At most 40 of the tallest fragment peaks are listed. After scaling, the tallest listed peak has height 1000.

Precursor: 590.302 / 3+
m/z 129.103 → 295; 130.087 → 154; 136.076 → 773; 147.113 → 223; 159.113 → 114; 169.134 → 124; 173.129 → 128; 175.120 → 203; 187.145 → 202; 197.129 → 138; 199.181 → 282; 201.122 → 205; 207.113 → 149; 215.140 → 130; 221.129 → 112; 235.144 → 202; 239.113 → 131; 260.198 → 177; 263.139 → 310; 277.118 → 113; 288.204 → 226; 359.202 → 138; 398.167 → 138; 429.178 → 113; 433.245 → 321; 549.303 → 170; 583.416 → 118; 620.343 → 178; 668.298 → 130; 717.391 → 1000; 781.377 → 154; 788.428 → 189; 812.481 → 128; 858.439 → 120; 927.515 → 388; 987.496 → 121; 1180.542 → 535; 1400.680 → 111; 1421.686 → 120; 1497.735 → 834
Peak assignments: 147.113 y1, 858.439 y7, 987.496 y8, 1400.680 y12, 1497.735 y13, 129.103 y1-H2O, 130.087 y1-NH3, 201.122 y2-NH3
Interpretation: ASLPDNAIEHFVEQAK (probable, 85%); or none of these (outside chance, 15%)
Mods: none
Elemental formula: C78H121N21O26
Protein match: Pyruvate carboxylase (SMACR_05967, A0A8S8ZUM7)
Residues: 625-640
Precursor neutral mass: 1767.884 Da
Peptide ends: one end was not made by the enzyme
Order taken from the database: A1-L3, D5-I8, H10-A15

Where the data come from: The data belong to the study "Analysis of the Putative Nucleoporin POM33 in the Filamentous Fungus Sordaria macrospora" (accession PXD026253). Organism of origin: Sordaria macrospora. Mycelium grown 3 d in liquid BMM; anti-TagRFP-T immunoprecipitation on Protein G Dynabeads; SDS-PAGE, lanes cut into 4 pieces, tryptic in-gel digestion, C18 StageTips; nanoLC C18 94 min gradient, Q Exactive HF, top10 HCD DDA; MaxQuant LFQ. Sample details: material: mycelium; medium: biomalt maize medium (BMM), liquid; time: 3 days growth; extract: anti-TagRFP-T pulldown, in-gel tryptic digest. For digestion, trypsin was used. Instrument of acquisition: Q Exactive HF. These are deconvoluted peaks, so an ion of higher charge, the precursor included, can appear at its 1+ m/z.